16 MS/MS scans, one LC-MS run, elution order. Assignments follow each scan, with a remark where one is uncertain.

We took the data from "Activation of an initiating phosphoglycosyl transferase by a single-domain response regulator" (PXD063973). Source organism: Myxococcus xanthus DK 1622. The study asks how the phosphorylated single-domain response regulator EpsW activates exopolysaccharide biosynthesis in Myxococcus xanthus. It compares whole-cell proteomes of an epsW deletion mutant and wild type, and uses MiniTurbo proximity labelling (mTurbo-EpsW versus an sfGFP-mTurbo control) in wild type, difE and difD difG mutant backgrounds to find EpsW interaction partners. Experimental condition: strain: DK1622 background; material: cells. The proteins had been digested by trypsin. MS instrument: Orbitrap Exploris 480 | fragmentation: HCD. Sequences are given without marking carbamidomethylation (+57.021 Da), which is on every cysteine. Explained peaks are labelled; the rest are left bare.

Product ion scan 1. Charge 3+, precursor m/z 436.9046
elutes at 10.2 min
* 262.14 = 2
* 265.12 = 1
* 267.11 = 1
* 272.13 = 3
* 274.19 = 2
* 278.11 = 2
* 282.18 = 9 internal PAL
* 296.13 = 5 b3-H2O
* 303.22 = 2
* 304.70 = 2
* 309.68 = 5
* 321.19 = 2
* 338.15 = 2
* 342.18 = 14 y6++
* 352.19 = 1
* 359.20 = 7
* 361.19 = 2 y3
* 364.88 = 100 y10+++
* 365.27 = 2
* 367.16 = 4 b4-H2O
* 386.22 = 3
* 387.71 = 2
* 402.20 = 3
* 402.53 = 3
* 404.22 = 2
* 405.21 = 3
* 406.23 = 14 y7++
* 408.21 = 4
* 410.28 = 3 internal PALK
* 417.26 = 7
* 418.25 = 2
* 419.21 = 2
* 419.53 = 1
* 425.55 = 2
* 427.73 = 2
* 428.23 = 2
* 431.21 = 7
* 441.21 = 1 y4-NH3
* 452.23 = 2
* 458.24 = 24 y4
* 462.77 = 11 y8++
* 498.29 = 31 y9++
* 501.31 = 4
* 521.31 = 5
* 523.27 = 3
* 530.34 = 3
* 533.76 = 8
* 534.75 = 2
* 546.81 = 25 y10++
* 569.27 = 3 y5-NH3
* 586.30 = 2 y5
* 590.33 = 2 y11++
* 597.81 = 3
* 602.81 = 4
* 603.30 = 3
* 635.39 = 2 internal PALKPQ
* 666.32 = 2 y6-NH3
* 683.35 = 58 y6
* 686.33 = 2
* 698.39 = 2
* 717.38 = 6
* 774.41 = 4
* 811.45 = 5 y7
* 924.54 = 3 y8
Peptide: ESPALKPQPEGR
Reliability: probable
Other possibilities: nothing close
Explained intensity: 71%; Species: Myxococcus xanthus

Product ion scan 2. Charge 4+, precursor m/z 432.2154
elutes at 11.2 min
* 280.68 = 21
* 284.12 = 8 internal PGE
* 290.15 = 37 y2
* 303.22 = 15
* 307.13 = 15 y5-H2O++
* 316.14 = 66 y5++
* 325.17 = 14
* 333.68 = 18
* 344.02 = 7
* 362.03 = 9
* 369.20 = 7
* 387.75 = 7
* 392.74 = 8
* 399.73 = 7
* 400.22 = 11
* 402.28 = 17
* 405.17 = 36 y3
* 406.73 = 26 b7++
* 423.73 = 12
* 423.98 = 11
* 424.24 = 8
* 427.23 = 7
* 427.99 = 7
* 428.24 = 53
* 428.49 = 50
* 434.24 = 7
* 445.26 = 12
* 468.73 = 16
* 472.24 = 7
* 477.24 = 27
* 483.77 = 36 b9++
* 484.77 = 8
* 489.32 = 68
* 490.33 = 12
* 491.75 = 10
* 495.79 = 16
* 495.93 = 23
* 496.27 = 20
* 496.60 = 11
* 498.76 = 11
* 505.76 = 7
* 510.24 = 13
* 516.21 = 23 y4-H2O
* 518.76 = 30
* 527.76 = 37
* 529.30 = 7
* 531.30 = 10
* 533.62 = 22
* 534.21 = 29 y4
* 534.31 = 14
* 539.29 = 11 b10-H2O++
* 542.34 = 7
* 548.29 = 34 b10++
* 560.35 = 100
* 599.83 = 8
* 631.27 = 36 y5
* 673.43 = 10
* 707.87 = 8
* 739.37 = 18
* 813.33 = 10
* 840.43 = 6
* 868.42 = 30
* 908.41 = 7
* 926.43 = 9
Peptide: VKGEERIPGEPEDDR
Reliability: probable
Other possibilities: nothing close
Explained intensity: 29%; Species: Myxococcus xanthus
Probable second peptide in the scan: KLASEHATDTIASVKR (4+), giving 303.22: y2, 402.28: y3, 489.32: y4, 529.30: b5, 560.35: y5, 673.43: y6

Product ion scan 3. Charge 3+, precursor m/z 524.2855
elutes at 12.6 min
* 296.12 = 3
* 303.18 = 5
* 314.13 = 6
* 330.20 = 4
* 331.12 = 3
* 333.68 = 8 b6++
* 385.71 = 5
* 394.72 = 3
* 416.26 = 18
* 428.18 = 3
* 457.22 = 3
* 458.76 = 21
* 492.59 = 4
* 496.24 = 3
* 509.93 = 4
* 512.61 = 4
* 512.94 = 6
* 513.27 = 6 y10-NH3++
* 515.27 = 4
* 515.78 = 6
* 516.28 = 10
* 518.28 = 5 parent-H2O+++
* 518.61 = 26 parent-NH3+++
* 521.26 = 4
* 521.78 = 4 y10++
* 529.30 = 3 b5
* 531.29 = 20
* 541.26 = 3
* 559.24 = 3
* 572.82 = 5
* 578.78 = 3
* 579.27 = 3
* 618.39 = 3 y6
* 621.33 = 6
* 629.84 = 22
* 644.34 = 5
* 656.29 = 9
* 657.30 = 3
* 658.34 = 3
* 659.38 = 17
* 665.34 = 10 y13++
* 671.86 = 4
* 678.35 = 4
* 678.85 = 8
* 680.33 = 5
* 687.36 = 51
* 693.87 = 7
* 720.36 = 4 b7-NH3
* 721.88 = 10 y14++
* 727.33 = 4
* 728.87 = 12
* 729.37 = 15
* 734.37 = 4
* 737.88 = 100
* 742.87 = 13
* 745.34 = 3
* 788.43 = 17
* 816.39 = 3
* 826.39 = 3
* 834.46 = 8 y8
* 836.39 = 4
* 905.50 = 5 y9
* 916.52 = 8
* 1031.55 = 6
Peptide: KLASEHATDTIASVK
Reliability: probable
Other possibilities: nothing close
Explained intensity: 16%; Species: Myxococcus xanthus

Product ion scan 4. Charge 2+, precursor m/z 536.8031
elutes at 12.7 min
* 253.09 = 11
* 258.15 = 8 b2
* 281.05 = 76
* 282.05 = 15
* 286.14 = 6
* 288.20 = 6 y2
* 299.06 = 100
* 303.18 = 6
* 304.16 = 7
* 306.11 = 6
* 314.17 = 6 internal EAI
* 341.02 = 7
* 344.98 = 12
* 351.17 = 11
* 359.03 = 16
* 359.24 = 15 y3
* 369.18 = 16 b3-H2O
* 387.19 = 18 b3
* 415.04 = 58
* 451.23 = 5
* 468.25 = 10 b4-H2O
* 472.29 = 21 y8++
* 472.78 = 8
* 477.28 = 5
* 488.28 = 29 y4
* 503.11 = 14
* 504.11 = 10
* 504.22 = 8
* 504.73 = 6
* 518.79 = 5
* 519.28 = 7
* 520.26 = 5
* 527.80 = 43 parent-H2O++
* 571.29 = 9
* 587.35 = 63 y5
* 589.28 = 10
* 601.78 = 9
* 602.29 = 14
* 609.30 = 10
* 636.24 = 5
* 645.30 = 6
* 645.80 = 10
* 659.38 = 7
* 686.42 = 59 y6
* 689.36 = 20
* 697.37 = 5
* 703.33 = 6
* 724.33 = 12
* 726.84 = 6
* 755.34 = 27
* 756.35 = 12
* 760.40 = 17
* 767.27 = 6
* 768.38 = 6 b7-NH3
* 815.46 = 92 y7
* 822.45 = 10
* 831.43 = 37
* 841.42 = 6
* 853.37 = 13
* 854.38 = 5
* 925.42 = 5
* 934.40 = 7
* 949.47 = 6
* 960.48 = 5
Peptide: EKEVVEAIR
Reliability: secure
Other possibilities: nothing close
Explained intensity: 36%; Species: Myxococcus xanthus

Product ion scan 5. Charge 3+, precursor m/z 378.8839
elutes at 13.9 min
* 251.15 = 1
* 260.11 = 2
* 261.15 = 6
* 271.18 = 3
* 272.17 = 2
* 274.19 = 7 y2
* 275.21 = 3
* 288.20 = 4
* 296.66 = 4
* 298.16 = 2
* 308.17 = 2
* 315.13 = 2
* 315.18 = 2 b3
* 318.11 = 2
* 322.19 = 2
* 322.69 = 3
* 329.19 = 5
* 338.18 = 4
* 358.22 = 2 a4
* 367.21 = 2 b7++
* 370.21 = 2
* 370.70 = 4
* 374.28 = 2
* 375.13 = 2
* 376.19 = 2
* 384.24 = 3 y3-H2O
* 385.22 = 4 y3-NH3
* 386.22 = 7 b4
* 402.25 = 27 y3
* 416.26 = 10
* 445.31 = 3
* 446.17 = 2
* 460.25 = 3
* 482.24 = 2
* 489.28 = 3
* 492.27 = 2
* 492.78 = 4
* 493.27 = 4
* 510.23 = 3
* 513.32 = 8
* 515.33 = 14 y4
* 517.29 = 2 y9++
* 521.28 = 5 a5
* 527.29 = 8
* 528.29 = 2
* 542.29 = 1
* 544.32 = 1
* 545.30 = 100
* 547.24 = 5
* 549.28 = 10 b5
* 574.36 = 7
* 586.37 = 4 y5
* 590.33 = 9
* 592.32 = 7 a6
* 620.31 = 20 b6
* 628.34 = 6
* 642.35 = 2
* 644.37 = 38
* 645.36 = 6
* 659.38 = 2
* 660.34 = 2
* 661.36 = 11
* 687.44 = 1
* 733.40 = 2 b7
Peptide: TRGAYAIQVR
Reliability: secure
Other possibilities: nothing close
Explained intensity: 28%; Species: Myxococcus xanthus
Probable second peptide in the scan: MQDALEAVKK (3+), giving 260.11: b2, 275.21: y2, 374.28: y3, 375.13: b3, 445.31: y4, 446.17: b4, 574.36: y5, 687.44: y6

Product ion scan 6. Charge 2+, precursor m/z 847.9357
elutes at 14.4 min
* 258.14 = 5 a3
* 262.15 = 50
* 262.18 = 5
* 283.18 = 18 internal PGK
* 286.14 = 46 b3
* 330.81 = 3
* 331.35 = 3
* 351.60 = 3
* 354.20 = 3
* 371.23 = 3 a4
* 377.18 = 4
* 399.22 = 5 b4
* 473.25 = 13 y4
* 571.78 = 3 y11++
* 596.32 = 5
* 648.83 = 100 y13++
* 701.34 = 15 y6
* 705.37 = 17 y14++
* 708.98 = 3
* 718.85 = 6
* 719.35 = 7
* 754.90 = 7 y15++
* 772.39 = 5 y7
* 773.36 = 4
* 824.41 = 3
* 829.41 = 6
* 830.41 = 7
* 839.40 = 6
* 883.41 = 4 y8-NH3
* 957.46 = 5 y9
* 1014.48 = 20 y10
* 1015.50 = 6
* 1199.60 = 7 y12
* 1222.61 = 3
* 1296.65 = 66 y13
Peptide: GEVLPGKGGQAPMPSNR
Reliability: secure
Other possibilities: nothing close
Explained intensity: 73%; Species: Myxococcus xanthus

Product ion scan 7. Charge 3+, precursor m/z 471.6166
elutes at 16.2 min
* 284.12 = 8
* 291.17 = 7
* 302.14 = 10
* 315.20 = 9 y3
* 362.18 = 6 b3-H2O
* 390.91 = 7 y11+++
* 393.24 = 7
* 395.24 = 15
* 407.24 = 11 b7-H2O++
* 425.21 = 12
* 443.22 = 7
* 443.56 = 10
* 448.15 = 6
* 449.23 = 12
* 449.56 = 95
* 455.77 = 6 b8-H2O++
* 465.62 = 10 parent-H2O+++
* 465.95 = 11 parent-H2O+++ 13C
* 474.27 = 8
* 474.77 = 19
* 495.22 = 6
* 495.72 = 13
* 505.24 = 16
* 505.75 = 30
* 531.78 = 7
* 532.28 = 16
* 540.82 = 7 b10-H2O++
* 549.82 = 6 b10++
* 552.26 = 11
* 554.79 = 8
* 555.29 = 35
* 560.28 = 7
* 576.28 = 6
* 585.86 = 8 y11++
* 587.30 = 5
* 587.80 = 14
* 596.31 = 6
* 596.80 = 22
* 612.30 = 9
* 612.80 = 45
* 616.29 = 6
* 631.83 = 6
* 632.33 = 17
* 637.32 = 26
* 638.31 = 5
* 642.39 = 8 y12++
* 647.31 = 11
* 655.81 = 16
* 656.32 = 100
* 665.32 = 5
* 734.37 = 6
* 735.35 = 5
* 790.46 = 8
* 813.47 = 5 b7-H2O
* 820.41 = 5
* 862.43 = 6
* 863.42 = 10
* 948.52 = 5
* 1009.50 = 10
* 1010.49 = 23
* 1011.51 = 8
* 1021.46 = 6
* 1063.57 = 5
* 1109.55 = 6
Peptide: EIHVRPVPVAPKA
Reliability: probable
Other possibilities: nothing close
Explained intensity: 11%; Species: Myxococcus xanthus

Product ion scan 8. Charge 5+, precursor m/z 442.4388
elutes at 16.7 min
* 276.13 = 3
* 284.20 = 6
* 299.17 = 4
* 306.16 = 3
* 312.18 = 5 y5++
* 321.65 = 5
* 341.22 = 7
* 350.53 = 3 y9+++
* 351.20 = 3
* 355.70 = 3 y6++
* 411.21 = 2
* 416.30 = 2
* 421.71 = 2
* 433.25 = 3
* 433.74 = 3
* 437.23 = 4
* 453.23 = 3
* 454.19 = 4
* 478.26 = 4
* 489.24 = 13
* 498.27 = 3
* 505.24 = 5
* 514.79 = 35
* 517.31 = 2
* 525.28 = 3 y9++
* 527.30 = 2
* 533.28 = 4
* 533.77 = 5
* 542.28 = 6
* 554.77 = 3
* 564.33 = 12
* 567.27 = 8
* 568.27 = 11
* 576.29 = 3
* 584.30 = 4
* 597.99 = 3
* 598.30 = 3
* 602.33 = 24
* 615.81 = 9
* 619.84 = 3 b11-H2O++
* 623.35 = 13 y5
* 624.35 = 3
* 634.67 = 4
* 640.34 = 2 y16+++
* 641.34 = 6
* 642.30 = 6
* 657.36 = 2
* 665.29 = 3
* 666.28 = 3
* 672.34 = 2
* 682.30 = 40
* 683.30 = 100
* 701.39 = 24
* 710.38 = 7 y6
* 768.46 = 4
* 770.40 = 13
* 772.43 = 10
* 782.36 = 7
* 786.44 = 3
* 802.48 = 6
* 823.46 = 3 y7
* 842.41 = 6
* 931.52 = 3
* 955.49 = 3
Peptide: AFAQEQLKKDPEISPEHLK
Reliability: probable
Other possibilities: nothing close
Explained intensity: 8%; Species: Myxococcus xanthus
Probable second peptide in the scan: PFQITVHSQDR (3+), giving 505.24: y4, 642.30: y5, 842.41: y7, 955.49: y8

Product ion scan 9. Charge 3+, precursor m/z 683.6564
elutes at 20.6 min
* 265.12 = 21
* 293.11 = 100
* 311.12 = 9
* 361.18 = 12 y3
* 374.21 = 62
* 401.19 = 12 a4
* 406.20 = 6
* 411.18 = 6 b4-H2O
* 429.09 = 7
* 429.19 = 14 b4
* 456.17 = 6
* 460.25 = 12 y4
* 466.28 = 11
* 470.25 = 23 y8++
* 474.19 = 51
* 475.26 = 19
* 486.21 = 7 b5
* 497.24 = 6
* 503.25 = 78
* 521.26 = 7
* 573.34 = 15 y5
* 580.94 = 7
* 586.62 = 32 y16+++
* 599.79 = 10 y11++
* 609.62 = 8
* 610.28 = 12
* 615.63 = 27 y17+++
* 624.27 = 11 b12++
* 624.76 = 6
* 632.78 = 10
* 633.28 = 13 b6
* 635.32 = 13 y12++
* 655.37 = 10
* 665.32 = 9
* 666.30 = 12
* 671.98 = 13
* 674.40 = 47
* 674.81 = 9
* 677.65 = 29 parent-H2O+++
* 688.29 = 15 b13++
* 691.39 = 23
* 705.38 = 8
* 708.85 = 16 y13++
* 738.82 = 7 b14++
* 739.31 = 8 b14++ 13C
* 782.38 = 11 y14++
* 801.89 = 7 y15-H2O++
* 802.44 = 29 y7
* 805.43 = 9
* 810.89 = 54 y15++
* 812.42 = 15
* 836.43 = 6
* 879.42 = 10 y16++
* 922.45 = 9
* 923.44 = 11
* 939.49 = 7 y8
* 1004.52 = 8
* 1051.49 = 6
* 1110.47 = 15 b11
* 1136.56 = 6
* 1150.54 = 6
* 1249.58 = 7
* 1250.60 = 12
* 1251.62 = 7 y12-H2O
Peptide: GFSHGFFAGSDHQTLVEGR
Reliability: secure
Other possibilities: nothing close
Explained intensity: 39%; Species: Myxococcus xanthus

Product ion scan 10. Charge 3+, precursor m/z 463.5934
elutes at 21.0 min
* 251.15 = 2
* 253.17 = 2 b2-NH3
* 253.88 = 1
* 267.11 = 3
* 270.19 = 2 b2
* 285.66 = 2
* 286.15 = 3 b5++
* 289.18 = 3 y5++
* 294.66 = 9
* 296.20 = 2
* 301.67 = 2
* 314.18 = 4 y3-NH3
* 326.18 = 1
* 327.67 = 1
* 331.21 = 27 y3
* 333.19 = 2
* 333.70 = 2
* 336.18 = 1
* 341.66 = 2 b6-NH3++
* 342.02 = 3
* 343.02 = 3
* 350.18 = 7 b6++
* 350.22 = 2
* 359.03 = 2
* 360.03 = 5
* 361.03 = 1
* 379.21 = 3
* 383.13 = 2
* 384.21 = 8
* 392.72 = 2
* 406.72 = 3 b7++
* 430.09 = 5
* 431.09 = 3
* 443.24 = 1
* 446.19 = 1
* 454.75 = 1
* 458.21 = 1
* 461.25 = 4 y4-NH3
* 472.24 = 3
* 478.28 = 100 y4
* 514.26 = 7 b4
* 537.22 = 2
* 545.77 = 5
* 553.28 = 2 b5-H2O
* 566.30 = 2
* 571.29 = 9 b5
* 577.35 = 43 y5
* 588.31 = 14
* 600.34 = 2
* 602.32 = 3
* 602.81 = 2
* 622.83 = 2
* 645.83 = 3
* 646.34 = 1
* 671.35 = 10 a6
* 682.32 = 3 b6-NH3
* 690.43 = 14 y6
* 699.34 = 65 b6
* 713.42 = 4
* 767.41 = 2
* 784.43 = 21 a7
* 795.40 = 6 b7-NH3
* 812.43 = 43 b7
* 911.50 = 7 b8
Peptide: LREDGQLVFVGR
Reliability: uncertain
Other possibilities: LREDGQIVFVGR [uncertain]
The I/L forms fit the peaks equally well.

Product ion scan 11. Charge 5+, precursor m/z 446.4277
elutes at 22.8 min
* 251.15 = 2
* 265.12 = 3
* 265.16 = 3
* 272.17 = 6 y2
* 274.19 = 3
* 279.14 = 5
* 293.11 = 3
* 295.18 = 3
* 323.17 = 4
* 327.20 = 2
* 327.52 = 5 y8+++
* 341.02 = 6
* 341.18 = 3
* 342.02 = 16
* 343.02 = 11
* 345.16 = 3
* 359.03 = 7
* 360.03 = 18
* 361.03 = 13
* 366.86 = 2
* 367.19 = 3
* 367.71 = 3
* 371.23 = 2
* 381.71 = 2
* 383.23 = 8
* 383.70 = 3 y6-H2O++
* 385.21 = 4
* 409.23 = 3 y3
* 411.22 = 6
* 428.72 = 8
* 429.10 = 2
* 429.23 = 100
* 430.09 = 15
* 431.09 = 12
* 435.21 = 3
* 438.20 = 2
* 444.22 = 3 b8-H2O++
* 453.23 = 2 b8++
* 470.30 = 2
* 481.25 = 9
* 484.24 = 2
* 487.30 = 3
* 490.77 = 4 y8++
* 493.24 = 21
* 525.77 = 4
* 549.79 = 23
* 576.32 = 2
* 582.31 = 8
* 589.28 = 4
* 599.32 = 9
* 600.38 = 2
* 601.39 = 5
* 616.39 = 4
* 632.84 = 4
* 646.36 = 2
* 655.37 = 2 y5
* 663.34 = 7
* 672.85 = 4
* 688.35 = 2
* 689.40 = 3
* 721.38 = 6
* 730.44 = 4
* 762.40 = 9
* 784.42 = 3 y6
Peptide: ETSHHVLTVEDPVEFVHPR
Reliability: probable
Other possibilities: nothing close
Explained intensity: 7%; Species: Myxococcus xanthus

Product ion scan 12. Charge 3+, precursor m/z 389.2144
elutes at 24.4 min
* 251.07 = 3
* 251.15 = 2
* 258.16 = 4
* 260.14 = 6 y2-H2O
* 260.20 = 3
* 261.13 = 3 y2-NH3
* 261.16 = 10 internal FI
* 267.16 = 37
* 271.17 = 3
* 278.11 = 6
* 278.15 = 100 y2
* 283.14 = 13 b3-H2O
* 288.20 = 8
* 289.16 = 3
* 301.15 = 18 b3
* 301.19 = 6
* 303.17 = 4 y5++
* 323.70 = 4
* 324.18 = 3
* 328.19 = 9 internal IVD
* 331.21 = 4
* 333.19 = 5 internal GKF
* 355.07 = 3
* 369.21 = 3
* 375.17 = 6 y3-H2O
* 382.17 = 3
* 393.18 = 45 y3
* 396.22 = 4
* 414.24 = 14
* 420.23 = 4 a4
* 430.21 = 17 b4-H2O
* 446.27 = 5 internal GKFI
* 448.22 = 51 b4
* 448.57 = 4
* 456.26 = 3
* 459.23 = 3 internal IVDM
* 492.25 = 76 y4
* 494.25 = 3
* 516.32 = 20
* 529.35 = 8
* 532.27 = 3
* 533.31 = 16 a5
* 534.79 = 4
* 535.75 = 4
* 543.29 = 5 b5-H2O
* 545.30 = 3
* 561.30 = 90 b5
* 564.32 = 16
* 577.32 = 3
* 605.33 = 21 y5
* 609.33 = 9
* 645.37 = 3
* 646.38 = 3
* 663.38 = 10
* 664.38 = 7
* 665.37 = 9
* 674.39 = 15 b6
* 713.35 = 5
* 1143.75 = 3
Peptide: DGKFIIVDMK
Reliability: secure
Other possibilities: nothing close
Explained intensity: 69%; Species: Myxococcus xanthus

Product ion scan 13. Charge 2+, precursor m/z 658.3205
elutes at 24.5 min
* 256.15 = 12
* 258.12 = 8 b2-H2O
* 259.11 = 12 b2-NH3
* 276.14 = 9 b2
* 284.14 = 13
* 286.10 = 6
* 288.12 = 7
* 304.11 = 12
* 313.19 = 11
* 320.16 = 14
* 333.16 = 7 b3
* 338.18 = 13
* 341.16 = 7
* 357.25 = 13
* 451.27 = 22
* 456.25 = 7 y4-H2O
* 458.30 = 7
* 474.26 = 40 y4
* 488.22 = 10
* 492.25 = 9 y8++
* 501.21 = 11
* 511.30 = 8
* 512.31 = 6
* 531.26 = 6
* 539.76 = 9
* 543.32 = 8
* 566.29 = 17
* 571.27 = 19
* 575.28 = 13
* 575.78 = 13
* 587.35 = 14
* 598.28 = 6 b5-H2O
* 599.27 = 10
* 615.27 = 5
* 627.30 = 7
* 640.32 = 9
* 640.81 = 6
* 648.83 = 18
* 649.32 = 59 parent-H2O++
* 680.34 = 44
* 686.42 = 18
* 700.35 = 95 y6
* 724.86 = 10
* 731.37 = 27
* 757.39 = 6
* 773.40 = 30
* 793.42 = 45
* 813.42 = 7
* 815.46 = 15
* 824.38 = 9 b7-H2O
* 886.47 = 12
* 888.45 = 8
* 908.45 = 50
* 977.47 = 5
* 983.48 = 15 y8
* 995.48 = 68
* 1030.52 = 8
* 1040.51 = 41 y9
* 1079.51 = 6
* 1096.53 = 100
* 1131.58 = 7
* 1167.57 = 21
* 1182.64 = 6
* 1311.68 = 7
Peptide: QFGPWPEPTEK
Reliability: probable
Other possibilities: nothing close
Explained intensity: 28%; Species: Myxococcus xanthus
Probable second peptide in the scan: FATSDLNDLYR (2+), giving 320.16: b3, 338.18: y2, 451.27: y3, 566.29: y4, 680.34: y5, 793.42: y6, 908.45: y7, 995.48: y8, 1096.53: y9, 1167.57: y10

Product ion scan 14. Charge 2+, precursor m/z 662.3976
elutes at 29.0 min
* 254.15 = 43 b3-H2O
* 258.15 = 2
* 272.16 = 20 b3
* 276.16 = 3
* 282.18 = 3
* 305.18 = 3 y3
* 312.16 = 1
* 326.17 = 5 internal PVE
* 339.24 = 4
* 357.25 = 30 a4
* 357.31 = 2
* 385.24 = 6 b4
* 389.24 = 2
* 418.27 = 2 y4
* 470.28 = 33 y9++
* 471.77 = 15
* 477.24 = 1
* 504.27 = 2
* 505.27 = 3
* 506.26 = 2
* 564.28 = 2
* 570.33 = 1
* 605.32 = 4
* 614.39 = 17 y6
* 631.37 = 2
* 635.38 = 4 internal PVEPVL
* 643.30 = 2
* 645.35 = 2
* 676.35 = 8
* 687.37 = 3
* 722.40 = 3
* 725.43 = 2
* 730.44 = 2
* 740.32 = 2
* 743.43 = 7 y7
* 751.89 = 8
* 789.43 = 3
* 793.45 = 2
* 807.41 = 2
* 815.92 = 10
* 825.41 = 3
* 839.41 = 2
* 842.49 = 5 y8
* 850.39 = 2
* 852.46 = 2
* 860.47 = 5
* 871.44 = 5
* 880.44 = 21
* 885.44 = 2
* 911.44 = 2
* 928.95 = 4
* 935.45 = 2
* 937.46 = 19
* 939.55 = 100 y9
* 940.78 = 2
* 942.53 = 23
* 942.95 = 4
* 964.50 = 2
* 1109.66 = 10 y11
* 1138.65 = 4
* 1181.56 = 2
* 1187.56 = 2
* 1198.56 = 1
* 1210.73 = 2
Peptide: LTGLPVEPVLSAK
Reliability: secure
Other possibilities: nothing close
Explained intensity: 58%; Species: Myxococcus xanthus
Probable second peptide in the scan: LNEQEDRLEAIASELEK (3+), giving 276.16: y2, 389.24: y3, 676.35: y6, 789.43: y7, 860.47: y8

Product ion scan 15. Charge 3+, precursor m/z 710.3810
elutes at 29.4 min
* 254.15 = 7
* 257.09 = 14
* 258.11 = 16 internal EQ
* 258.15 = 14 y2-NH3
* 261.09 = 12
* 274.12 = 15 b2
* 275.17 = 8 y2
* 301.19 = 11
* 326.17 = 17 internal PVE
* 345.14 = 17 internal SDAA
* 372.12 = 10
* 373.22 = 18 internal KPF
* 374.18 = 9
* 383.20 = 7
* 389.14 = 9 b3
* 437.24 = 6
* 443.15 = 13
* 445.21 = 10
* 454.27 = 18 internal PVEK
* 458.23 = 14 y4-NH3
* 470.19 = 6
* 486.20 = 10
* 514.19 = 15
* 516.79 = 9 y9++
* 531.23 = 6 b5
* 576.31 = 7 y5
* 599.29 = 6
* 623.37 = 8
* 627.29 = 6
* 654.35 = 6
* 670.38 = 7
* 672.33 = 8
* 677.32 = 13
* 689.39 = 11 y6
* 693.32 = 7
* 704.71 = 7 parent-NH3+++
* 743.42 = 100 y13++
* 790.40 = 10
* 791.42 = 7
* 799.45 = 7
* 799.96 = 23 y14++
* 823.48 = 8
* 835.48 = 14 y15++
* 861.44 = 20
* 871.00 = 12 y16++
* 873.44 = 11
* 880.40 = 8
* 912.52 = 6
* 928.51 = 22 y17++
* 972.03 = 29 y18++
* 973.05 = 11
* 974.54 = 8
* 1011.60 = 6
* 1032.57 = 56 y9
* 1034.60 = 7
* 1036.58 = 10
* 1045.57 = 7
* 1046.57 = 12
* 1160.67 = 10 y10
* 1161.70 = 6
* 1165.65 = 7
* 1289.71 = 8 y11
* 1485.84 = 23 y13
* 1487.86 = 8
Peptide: WSDAALPVEKPFVLTAEQK
Reliability: secure
Other possibilities: nothing close
Explained intensity: 58%; Species: Myxococcus xanthus
Probable second peptide in the scan: MELAIALGDATTGR (2+), giving 261.09: b2, 374.18: b3, 445.21: b4, 677.32: y7, 790.40: y8, 861.44: y9

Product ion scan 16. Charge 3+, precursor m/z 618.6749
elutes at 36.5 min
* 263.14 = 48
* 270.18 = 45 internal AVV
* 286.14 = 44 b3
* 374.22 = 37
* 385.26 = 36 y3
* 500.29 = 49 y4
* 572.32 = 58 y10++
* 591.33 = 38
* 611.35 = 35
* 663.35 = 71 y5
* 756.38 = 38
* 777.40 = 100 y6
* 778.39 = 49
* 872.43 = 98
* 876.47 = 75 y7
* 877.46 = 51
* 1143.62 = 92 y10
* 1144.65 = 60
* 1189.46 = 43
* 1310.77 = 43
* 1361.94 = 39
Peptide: GLDIAQLPAVVNYDLPR
Reliability: probable
Other possibilities: nothing close
Explained intensity: 50%; Species: Myxococcus xanthus